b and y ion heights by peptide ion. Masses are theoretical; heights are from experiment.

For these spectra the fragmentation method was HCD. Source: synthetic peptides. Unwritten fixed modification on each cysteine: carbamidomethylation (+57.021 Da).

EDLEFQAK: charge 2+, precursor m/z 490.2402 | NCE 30
147.113=28 [y1] 218.150=33 [y2] 245.077=24 [b2]
346.208=20 [y3] 358.161=6 [b3] 368.205=3 [y6(2+)]
493.277=100 [y4] 622.320=90 [y5] 735.404=32 [y6]
850.430=12 [y7]

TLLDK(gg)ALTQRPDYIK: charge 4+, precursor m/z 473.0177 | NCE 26
147.113=6 [y1] 215.139=24 [b2] 328.223=2 [b3]
340.854=1 [y8(3+)] 378.549=1 [y9(3+)] 378.716=1 [b6(2+)]
396.224=1 [y6(2+)] 423.260=4 [y3] 443.250=2 [b4]
460.253=6 [y7(2+)] 482.940=6 [y11(3+)] 510.777=43 [y8(2+)]
521.283=20 [y12(3+)] 558.977=100 [y13(3+)] 567.319=35 [y9(2+)]
596.672=8 [y14(3+)] 602.838=23 [y10(2+)] 635.340=1 [y5]
723.907=7 [y11(2+)] 756.425=5 [b6] 781.420=16 [y12(2+)]

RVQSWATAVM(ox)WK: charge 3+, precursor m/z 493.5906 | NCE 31
147.113=17 [y1] 192.621=3 [b3(2+)] 256.177=9 [b2]
290.152=3 [y4(2+)] 325.670=3 [y5(2+)] 329.177=19 [b5(2+)]
333.192=31 [y2] 364.696=4 [b6(2+)] 376.194=6 [y6(2+)]
384.235=42 [b3] 415.219=6 [b7(2+)] 471.267=100 [b4]
480.228=42 [y3] 579.296=63 [y4] 650.333=51 [y5]
657.347=65 [b5] 728.384=49 [b6] 751.381=59 [y6]
822.418=26 [y7] 829.432=7 [b7] 900.469=5 [b8]

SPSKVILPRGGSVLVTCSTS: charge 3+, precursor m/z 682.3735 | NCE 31
106.050=4 [y1] 185.092=9 [b2] 207.098=20 [y2]
272.124=4 [b3] 294.130=3 [y3] 400.219=12 [b4]
454.160=5 [y4] 499.287=18 [b5] 555.208=4 [y5]
590.346=5 [b12(2+)] 612.372=8 [b6] 639.880=41 [b13(2+)]
696.422=100 [b14(2+)] 725.456=10 [b7] 745.956=61 [b15(2+)]
796.480=20 [b16(2+)] 822.508=3 [b8] 876.495=5 [b17(2+)]
920.011=3 [b18(2+)] 1278.753=2 [b13] 1391.837=4 [b14]

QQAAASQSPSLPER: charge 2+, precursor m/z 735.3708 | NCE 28
175.119=9 [y1] 257.124=34 [b2] 304.162=2 [y2]
328.162=20 [b3] 399.199=12 [b4] 401.214=100 [y3]
470.236=11 [b5] 514.298=6 [y4] 536.275=2 [y10(2+)]
557.268=8 [b6] 571.794=3 [y11(2+)] 601.330=6 [y5]
607.312=1 [y12(2+)] 671.341=5 [y13(2+)] 685.326=4 [b7]
698.383=86 [y6] 772.358=6 [b8] 785.415=72 [y7]
913.474=37 [y8] 1000.506=93 [y9] 1069.527=6 [b11]
1071.543=62 [y10] 1142.580=38 [y11] 1213.617=55 [y12]

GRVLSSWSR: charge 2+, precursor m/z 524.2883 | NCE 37
175.119=78 [y1] 214.130=34 [b2] 262.151=8 [y2]
313.198=7 [b3] 426.282=9 [b4] 448.230=10 [y3]
495.778=8 [y8(2+)] 513.314=9 [b5] 535.262=31 [y4]
600.346=47 [b6] 622.294=100 [y5] 735.378=92 [y6]
786.426=27 [b7] 834.447=74 [y7] 873.458=17 [b8]

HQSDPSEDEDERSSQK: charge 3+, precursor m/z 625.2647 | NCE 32
147.113=17 [y1] 266.125=45 [b2] 303.172=5 [y5(2+)]
353.157=3 [b3] 362.203=5 [y3] 367.693=29 [y6(2+)]
468.184=55 [b4] 489.728=14 [y8(2+)] 547.241=7 [y9(2+)]
565.237=3 [b5] 605.337=5 [y5] 611.763=5 [y10(2+)]
652.269=10 [b6] 655.279=5 [y11(2+)] 703.805=100 [y12(2+)]
734.379=7 [y6] 761.319=7 [y13(2+)] 781.311=7 [b7]
800.311=9 [b14(2+)] 804.835=45 [y14(2+)] 849.406=9 [y7]
864.341=12 [b15(2+)] 868.864=14 [y15(2+)] 896.338=12 [b8]
978.449=5 [y8] 1093.476=14 [y9] 1140.408=10 [b10]
1222.518=5 [y10] 1309.550=5 [y11] 1406.603=5 [y12]